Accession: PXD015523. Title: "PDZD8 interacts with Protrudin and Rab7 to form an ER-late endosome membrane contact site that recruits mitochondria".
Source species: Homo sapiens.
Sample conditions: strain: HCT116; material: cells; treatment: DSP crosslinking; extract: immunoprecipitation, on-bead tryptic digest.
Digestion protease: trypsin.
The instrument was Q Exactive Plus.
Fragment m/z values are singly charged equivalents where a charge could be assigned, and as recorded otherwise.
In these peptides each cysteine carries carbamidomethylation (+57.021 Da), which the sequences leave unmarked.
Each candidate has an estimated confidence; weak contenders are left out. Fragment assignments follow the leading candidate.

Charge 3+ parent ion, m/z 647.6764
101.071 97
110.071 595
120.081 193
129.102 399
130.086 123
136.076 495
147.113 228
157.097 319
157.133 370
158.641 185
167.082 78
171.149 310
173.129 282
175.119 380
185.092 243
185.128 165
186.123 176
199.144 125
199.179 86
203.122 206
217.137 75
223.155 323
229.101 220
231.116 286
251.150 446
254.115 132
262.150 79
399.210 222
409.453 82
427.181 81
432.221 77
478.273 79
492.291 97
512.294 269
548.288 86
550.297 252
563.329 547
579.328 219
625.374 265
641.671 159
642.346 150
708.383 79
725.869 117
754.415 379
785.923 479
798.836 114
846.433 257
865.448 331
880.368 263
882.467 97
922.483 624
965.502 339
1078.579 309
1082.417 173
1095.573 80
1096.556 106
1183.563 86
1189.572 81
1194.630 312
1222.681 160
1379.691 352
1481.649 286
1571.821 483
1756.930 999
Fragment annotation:
m/z 175.119: y(1) +R
m/z 550.297: y(4) +FID
m/z 965.502: y(8)
m/z 1078.579: y(9) +L
m/z 785.923: y(14)^2
m/z 1756.930: y(16) +SV
m/z 922.483: y(17)^2 +S
m/z 185.092: b(2) +PS
m/z 432.221: b(9)^2
m/z 167.082: b(2)-H2O
m/z 254.115: b(3)-H2O
m/z 157.097: a(2)
m/z 641.671: precursor-H2O^3
m/z 101.071: immonium Q
m/z 110.071: immonium H
m/z 120.081: immonium F
Leading candidate: PSSVGVAQHLTNTVFIDR (confidence 0.85)
PTMs: none
Precursor error: -2.2 ppm
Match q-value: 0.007
Taxon: Homo sapiens
Observed mass: 1940.007 Da
Order taken from the database: S3-V4, G5-H9, T11-V14, F15-D17